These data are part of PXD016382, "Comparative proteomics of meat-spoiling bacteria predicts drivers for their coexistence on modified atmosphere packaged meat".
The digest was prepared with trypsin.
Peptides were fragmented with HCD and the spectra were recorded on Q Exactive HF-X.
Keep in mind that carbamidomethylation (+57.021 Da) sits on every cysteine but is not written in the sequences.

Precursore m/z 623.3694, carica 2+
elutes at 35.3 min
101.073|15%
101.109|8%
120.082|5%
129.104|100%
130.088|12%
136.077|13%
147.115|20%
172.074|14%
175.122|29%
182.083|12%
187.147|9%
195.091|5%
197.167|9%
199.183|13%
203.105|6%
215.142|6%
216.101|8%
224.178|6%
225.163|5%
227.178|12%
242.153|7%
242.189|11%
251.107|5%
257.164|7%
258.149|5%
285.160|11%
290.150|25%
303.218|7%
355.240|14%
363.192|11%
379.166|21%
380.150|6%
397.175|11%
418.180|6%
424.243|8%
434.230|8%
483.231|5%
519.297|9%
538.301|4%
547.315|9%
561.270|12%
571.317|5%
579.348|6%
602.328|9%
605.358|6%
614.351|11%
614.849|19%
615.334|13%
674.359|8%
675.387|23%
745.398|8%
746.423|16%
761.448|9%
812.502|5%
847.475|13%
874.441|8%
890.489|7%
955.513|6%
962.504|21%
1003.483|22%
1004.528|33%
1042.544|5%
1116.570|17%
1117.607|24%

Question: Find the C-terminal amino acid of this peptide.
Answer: Lysine [K].

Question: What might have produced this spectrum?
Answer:
#1 KLNETILASEK	fairly confident

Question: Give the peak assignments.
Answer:
m/z 147.115: y1
m/z 363.192: y3
m/z 434.230: y4
m/z 547.315: y5
m/z 761.448: y7
m/z 890.489: y8
m/z 1004.528: y9
m/z 242.189: b2
m/z 812.502: b7
m/z 129.104: y1-H2O
m/z 130.088: y1-NH3
m/z 258.149: y2-H2O
m/z 224.178: b2-H2O
m/z 225.163: b2-NH3
m/z 101.109: a1
m/z 614.351: p-H2O 2+
m/z 614.849: p-NH3 2+